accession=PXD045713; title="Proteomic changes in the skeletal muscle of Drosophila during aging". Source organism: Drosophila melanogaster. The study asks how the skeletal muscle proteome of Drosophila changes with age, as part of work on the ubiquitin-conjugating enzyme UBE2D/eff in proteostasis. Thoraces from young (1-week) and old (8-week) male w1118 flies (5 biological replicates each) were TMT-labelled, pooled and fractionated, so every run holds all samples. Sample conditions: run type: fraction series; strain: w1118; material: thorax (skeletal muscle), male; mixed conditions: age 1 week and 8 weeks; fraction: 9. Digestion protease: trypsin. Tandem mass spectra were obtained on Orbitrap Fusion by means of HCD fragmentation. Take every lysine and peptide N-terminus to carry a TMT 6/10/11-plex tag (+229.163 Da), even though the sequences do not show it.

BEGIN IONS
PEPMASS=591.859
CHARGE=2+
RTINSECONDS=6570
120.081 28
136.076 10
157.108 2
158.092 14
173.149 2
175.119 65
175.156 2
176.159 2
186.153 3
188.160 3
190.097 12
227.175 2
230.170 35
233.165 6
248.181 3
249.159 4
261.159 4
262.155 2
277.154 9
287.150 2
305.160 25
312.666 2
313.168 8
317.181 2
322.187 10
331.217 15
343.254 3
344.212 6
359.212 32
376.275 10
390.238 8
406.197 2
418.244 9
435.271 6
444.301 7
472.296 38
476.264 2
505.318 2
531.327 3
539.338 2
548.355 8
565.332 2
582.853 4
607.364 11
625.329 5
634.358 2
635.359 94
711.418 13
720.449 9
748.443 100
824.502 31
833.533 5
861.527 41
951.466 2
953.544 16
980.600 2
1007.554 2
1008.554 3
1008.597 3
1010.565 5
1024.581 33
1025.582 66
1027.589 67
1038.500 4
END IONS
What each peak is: 748.443 is b4; 635.359 is b3; 175.119 is y1; 861.527 is b5; 472.296 is b2; 230.170 is tag ion; 359.212 is b1; 824.502 is y6; 120.081 is imm. F; 305.160 is y2-17; 331.217 is a1; 158.092 is y1-17; 711.418 is y5; 607.364 is a3; 322.187 is y2; 136.076 is imm. Y; 418.244 is y3-17; 277.154 is int LY; 720.449 is a4; 390.238 is int LYL; 548.355 is y4; 444.301 is a2; 233.165 is int LF-28; 435.271 is y3; 833.533 is a5; 249.159 is int LY-28; 261.159 is int LF; 582.853 is precursor-18^2; 531.327 is y4-17; 1008.597 is b6; 980.600 is a6; 227.175 is int LL; 157.108 is y1-18
Candidate: ELYLLFR
Chance of being right: 99%
Mods: only the fixed ones; Elemental formula: C55[13C]4H92N11[15N]O13; Share of listed intensity explained: 70%; Bond coverage: 6 of 6; From protein: Protein couch potato (cpo, Q01617); Species: Drosophila melanogaster